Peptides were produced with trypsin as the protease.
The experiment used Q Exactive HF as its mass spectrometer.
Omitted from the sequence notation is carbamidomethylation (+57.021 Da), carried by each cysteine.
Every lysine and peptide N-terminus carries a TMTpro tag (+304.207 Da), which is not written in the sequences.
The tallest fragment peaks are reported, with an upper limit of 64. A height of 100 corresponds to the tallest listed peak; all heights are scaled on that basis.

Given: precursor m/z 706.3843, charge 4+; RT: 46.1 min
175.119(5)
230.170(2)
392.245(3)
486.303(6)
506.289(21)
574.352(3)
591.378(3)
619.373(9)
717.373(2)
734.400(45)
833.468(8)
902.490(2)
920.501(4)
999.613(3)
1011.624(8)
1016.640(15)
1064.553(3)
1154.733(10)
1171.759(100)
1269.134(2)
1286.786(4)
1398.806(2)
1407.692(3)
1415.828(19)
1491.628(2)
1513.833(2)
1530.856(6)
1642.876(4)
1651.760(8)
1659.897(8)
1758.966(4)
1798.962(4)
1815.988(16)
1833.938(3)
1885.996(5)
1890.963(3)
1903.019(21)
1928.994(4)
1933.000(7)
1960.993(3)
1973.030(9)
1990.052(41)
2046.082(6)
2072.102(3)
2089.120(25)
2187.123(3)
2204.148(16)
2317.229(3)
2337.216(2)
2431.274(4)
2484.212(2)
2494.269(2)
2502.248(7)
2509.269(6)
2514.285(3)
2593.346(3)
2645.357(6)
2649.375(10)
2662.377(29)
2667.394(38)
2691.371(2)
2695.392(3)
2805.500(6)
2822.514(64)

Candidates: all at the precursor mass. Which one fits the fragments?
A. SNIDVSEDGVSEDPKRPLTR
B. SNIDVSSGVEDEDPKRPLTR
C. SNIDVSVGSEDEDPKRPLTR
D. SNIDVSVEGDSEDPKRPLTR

Best fit: B

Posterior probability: 0.99
Fragment annotation: 175.119 -> y1, 392.245 -> b1, 486.303 -> y4, 506.289 -> b2, 591.378 -> a3, 619.373 -> b3, 717.373 -> b4-NH3, 734.400 -> b4, 833.468 -> b5, 902.490 -> b6-H2O, 920.501 -> b6, 1064.553 -> b8, 1154.733 -> y7-NH3, 1171.759 -> y7, 1286.786 -> y8, 1398.806 -> y9-NH3, 1407.692 -> b11, 1415.828 -> y9, 1513.833 -> y10-NH3, 1530.856 -> y10, 1642.876 -> y11-NH3, 1651.760 -> b13, 1659.897 -> y11, 1758.966 -> y12, 1798.962 -> y13-NH3, 1815.988 -> y13, 1885.996 -> y14-NH3, 1903.019 -> y14, 1973.030 -> y15-NH3, 1990.052 -> y15, 2072.102 -> y16-NH3, 2089.120 -> y16, 2187.123 -> y17-NH3, 2204.148 -> y17, 2317.229 -> y18, 2337.216 -> b16, 2431.274 -> y19, 2822.514 -> prec